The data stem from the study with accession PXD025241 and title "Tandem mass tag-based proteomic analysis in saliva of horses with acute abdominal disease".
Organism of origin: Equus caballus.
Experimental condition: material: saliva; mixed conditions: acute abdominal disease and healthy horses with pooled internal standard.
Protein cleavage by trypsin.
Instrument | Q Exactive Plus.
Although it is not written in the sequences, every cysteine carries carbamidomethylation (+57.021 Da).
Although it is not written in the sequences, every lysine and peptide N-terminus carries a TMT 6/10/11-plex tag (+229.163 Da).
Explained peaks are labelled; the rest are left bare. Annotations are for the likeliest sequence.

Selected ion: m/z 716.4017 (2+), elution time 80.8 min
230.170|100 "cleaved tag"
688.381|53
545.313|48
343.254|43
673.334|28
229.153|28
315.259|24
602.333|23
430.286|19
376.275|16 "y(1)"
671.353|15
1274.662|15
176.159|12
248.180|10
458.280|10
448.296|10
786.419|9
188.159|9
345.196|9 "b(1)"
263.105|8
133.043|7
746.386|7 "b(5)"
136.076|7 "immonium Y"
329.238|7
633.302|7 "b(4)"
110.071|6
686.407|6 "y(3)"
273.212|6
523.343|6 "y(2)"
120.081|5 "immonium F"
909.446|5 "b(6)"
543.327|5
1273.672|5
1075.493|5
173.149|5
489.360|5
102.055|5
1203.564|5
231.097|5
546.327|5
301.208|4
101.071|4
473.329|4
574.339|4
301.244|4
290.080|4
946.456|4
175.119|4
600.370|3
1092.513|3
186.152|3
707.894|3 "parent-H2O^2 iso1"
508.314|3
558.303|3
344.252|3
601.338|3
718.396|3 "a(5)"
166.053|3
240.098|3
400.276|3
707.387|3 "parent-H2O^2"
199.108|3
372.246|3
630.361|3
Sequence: DNSSLYFK, weak
Neutral mass: 1430.789 Da